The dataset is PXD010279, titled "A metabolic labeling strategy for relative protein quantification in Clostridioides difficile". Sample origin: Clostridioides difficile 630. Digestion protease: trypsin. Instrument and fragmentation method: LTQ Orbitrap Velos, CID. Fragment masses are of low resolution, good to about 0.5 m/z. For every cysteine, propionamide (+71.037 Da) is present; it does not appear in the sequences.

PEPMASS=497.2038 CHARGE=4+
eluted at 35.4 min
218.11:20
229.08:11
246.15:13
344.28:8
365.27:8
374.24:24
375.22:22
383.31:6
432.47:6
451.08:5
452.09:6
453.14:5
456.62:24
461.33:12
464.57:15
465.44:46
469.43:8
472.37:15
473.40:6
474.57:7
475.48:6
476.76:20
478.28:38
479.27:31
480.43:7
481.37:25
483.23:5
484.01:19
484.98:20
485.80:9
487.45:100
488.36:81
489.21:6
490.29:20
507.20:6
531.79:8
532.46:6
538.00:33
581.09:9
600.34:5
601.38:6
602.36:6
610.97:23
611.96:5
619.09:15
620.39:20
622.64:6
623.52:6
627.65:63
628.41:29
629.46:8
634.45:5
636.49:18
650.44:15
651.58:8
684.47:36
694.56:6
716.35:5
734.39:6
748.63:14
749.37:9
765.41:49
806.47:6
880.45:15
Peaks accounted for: y2 = 246.15; y4 = 490.29; y5 = 619.09; b5 = 600.34; b6^2 = 365.27; b10^2 = 610.97; b11^2 = 684.47; b13^2 = 806.47; b14^3 = 581.09; y2-17 = 229.08
Best hit: FHDEAEQHPEM(ox)EDEAR
Probability correct: 90%
Mods: oxidation on M11
Molecular formula: C81H116N24O33S
Monoisotopic mass: 1984.7857 Da
Precursor error: +0.2 ppm
Cleavages seen: 7 of 15
Source protein: Arginine--tRNA ligase (argS, Q189Q7)
Precursor neutral mass: 1984.786 Da
Stretches of unproven order: F1-A5, Q7-E10, A15-R16